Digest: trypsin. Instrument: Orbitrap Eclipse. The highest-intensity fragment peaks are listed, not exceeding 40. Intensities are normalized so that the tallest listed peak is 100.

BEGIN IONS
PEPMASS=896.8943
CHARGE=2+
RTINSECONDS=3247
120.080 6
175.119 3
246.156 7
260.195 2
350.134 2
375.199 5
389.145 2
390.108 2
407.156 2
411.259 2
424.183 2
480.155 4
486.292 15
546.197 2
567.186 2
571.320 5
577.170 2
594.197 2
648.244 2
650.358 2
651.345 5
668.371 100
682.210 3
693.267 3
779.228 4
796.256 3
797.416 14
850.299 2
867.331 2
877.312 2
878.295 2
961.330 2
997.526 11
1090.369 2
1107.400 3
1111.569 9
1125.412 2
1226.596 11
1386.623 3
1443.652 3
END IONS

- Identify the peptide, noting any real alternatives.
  {"SDFGC[Carbamidomethyl]DNVTEPPVEAR": 0.99}

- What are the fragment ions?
  120.08: imm(F); 175.12: y1; 246.16: y2; 350.13: b3; 375.20: y3; 389.15: b4-H2O; 390.11: C[Carbamidomethyl]DN internal; 407.16: b4; 480.16: DFGC[Carbamidomethyl] internal; 567.19: b5; 571.32: y5; 650.36: y6-H2O; 651.35: y6-NH3; 668.37: y6; 682.21: b6; 779.23: b7-NH3; 796.26: b7; 797.42: y7; 877.31: b8-H2O; 878.30: b8-NH3; 997.53: y9; 1107.40: b10-H2O; 1111.57: y10; 1125.41: b10; 1226.60: y11; 1386.62: y12; 1443.65: y13